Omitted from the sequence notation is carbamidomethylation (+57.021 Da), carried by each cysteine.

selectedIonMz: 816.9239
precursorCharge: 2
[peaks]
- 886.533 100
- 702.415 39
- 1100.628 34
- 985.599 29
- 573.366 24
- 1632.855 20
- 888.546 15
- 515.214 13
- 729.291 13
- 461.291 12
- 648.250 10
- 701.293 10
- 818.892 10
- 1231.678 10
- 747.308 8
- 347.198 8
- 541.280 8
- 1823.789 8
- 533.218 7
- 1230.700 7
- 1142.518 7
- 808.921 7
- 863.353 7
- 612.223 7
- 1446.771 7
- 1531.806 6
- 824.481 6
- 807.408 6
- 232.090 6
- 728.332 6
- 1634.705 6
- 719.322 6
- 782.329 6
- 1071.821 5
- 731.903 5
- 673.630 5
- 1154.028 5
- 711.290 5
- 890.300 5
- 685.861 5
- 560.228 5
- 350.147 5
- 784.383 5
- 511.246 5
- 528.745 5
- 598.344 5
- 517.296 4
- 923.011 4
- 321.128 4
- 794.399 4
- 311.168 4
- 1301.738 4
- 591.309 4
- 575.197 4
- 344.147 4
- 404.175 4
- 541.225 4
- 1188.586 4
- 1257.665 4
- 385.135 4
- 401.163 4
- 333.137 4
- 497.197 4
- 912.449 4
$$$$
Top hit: TSGSAEDVALEILATR
Match probability: 99%
Formula: C68H117N19O27; Monoisotopic mass: 1631.8366 Da; Precursor error: -2.1 ppm; Explained intensity: 52%; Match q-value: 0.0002; From protein: Annexin A9 (Anxa9, Q9JHQ0); Measured neutral mass: 1631.833 Da; Order not shown by the fragments: S2-S4, A9-L10, A14-R16
Matched peaks: internal-SGS = 232.090 | b4 = 333.137 | y3 = 347.198 | b5 = 404.175 | b6-H2O = 515.214 | b6 = 533.218 | y5 = 573.366 | b7 = 648.250 | y13-NH3²⁺ = 685.861 | y6 = 702.415 | a8 = 719.322 | b8-H2O = 729.291 | b8 = 747.308 | y8 = 886.533 | y9 = 985.599 | y10 = 1100.628 | y15 = 1531.806

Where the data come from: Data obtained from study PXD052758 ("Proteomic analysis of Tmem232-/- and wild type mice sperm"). Source organism: Mus musculus. The proteins had been digested by trypsin. Data were collected on timsTOF Pro. The software merged each recognised isotope cluster into one peak at charge 1.